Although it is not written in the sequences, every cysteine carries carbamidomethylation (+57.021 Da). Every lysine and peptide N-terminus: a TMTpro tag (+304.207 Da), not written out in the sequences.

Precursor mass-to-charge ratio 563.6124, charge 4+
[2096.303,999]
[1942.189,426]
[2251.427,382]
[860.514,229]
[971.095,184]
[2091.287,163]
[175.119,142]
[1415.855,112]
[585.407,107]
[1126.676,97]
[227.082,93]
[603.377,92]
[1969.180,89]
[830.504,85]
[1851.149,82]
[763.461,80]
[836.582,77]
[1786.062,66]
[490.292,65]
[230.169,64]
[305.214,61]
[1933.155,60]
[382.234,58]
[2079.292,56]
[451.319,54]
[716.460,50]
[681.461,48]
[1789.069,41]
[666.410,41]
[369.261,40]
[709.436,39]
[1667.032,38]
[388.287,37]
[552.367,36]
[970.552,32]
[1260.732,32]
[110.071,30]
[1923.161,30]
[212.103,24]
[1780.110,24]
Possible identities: {"KVPEKGDLALLR": "90%"}
Molecular formula: C84[13C]21H182N20[15N]6O26
Calculated mass: 2250.4245 Da
Precursor error: -1.8 ppm
Bonds covered: 6 of 11
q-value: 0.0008
Order not shown by the fragments: P3-D7
Annotated peaks: 175.119 y1; 305.214 intact tag; 369.261 b1++; 585.407 y5; 836.582 b2; 1415.855 y10; 1667.032 b7; 1780.110 b8; 1851.149 b9; 2251.427 parent

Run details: Enzyme used for proteolysis: trypsin. Acquired on Orbitrap Exploris 480. Processing: isotope clusters collapsed and converted to charge 1; other peaks left as measured.